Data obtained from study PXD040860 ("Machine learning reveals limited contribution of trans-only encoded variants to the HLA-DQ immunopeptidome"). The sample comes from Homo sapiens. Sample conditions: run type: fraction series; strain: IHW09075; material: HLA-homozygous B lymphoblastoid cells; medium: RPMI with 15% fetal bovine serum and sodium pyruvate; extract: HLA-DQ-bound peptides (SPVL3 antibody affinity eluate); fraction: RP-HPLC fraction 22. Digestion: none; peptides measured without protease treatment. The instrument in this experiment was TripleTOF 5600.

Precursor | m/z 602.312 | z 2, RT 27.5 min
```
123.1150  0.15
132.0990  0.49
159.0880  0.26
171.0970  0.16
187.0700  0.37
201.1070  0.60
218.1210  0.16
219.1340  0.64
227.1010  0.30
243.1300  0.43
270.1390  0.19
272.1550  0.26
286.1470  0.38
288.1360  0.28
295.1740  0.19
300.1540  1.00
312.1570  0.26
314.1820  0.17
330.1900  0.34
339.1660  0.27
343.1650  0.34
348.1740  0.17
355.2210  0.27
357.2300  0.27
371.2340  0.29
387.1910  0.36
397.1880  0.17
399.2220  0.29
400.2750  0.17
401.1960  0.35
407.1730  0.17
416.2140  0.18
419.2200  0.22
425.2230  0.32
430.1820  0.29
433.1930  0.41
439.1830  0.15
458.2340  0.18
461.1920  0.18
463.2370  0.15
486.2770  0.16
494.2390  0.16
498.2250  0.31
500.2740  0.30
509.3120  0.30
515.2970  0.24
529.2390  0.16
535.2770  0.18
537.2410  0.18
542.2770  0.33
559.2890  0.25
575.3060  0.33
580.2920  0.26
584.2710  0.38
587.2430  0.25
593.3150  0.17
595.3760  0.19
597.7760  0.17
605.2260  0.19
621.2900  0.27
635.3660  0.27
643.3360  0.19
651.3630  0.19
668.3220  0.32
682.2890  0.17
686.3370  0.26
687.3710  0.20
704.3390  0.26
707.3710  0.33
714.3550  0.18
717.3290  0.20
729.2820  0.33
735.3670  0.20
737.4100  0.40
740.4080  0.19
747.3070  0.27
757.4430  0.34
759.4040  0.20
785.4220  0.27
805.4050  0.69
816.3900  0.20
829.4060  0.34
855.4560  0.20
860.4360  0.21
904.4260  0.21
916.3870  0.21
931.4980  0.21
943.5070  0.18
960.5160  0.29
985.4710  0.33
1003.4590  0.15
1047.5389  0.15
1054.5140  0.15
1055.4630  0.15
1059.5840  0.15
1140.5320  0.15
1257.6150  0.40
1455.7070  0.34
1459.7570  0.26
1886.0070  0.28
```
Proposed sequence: GELVTEGVAESL
Confidence: confident, 99%
Theoretical neutral mass: 1202.6030 Da
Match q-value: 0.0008
Source protein: HLA class II histocompatibility antigen, DP alpha 1 chain (HLA-DPA1, P20036)
Protein positions: 156-167
Protein's organism: Homo sapiens
Peak identities:
132.0990,y1
187.0700,b2
219.1340,y2
272.1550,a3
300.1540,b3
348.1740,y3
387.1910,int VTEG
399.2220,b4
401.1960,y4-18
419.2200,y4
500.2740,b5
575.3060,y6
593.3150,precursor-18(2+)
668.3220,b7-18
686.3370,b7
704.3390,y7
785.4220,b8
805.4050,y8
904.4260,y9
985.4710,b10
1054.5140,b11-18